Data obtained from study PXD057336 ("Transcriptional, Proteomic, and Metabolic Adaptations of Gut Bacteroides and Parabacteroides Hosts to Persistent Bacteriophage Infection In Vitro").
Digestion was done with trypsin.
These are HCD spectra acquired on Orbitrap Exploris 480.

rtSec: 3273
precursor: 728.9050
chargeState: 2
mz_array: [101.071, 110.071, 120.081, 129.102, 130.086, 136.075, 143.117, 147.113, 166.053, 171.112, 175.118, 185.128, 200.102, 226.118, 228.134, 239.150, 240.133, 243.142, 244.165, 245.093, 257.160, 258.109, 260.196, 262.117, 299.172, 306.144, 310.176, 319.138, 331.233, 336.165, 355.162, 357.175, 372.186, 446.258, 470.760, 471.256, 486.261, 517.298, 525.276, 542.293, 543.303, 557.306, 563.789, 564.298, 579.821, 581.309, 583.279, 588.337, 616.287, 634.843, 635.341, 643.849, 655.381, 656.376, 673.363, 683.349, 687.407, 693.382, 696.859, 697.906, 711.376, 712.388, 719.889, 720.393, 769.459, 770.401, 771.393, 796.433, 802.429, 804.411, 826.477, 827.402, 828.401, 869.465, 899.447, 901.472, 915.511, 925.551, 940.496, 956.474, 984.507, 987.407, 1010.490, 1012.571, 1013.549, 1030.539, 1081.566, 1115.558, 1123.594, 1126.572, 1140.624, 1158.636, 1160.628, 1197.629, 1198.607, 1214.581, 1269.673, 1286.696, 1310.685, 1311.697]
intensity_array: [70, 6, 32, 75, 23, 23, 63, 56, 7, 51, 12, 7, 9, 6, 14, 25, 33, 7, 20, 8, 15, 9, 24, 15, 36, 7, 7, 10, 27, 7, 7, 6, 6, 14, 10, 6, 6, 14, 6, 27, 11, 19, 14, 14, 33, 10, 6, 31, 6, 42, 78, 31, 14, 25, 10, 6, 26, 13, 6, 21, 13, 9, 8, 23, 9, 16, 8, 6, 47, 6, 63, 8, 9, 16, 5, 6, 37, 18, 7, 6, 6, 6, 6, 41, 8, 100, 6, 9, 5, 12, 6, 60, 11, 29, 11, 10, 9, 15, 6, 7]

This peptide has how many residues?
Length: 14 residues.

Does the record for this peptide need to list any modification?
Negative.

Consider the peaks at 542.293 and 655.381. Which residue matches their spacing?
Gap 113.088: leucine or isoleucine (L/I), residue mass 113.084.

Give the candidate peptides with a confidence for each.
AVQKDIDVAADALK, 99%

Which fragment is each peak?
y1+ +K 147.113
y2+ +L 260.196
y3+ +A 331.233
y4+ +D 446.258
y5+ +A 517.298
y6+ +A 588.337
y7+ +V 687.407
y8+ +D 802.429
y9+ +I 915.511
y10+ +D 1030.539
y11+ +K 1158.636
y11++ 579.821
y12+ +Q 1286.696
y12++ 643.849
y13++ +V 693.382
b2+ +AV 171.112
b3+ +Q 299.172
b5+ +KD 542.293
b6+ +I 655.381
b7+ +D 770.401
b8+ +V 869.465
b9+ +A 940.496
b9++ 470.760
b11+ +AD 1126.572
b11++ 563.789
b13+ +AL 1310.685
y1-H2O+ 129.102
y1-NH3+ 130.086
y11-H2O+ 1140.624
y12-NH3+ 1269.673
y12-H2O++ 634.843
y12-NH3++ 635.341
a2+ 143.117
precursor-H2O++ 719.889
precursor-NH3++ 720.393
int. AL 185.128
int. VQ 228.134
int. QK 257.160
int. AAD 258.109
int. DVAA 357.175
int. QKD 372.186
int. VQKD 471.256
Q immonium 101.071
Probable second peptide in the scan: FNGQSVGIVANQPK, 2+, precursor 729.89. Ions: y2+ 244.165, b2+ 262.117, b3+ 319.138, y5+ 557.306, y7+ 769.459, y8+ 826.477, y9+ 925.551, y10+ 1012.571, y13+ 1311.697